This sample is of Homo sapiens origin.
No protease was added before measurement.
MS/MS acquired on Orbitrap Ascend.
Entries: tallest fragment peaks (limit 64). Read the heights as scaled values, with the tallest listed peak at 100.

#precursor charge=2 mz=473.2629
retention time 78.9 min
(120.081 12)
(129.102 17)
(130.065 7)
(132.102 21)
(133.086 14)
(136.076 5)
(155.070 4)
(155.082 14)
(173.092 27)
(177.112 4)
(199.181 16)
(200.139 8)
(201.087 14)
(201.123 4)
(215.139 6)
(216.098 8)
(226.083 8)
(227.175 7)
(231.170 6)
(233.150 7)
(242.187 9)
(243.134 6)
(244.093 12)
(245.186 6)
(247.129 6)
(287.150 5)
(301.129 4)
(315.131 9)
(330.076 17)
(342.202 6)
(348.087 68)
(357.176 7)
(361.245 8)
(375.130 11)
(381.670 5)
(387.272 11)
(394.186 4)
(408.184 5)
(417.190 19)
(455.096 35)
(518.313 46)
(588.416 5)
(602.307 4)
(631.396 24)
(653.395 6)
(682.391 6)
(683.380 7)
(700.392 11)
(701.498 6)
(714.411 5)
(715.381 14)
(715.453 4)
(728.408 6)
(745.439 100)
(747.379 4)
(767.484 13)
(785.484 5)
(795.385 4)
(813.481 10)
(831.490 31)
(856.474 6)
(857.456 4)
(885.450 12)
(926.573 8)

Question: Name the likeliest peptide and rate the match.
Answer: AENLMRVL, firm

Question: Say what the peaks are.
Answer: 745.439 [y6], 518.313 [y4], 173.092 [a2], 631.396 [y5], 132.102 [y1], 201.087 [b2], 387.272 [y3], 315.131 [b3], 357.176 [int ENL], 728.408 [y6-NH3], 231.170 [y2], 856.474 [y7-H2O], 857.456 [y7-NH3]

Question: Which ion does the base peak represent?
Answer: Peak at m/z 745.439, assigned y6: the last 6 residues (NLMRVL), charge 1+.

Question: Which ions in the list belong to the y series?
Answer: y1, y2, y3, y4, y5 and y6.

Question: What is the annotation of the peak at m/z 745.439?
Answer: The ion y6 gives the peak at m/z 745.439; it corresponds to the last 6 residues (NLMRVL), charge 1+.

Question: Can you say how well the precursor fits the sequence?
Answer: A theoretical m/z of 473.2629 puts the error at -0.1 ppm.